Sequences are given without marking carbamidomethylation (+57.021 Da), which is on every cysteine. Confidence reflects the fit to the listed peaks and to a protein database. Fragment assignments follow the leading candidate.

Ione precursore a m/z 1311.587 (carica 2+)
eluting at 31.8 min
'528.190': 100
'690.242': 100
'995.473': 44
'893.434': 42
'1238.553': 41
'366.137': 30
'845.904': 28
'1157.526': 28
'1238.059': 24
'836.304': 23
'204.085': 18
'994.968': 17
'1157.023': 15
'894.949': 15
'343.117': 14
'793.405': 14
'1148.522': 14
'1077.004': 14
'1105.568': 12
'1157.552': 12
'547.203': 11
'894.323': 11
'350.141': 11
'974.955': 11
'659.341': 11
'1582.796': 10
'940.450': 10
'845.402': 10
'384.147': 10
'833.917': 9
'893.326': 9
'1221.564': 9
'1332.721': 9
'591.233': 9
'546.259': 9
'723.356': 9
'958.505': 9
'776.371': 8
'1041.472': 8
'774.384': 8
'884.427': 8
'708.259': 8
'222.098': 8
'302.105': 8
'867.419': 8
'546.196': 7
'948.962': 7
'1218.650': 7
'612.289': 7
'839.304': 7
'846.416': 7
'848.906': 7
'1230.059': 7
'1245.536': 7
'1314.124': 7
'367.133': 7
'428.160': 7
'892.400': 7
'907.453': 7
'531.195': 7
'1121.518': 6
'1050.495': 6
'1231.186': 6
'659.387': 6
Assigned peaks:
y4+: 546.259
y5+ +I: 659.341
y6+ +D: 774.384
y7+ +A: 845.402
y8+ +L: 958.505
y9+ +F: 1105.568
y10+ +I: 1218.650
HexNAc: 204.085
HexHexNAc: 366.137
Hex2HexNAc: 528.190
Y1++: 893.434
Y2++: 994.968
Y4++: 1157.023
Y5++: 1238.059
Y0+: 1582.796
Y4++ iso1: 1157.526
Y5++ iso1: 1238.553
Best candidate: NYSIFLADINQER, glycosylated (about 1038 Da of glycan, composition uncertain), taking the precursor as the M+1 isotope peak
Estimated confidence: good, 90%
Observed mass: 2621.159 Da

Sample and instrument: The sample comes from Mus musculus. The study asks how macrophage metabolism and proteome are reprogrammed in two mouse models of beta-globin disorders: Berkeley sickle cell mice (Berk-ss) and beta-thalassemia mice (Hbbth3/+). Both are compared with background C57BL6/J mice. Spleen macrophages, liver macrophages and peripheral blood mononuclear cells were profiled by metabolomics and proteomics. Sample conditions: material: spleen macrophages; health: beta-thalassemia; genotype: Hbbth3/+ (heterozygous beta1/beta2 globin deletion). Digestion of the proteins employed trypsin. Data acquired on timsTOF Pro 2.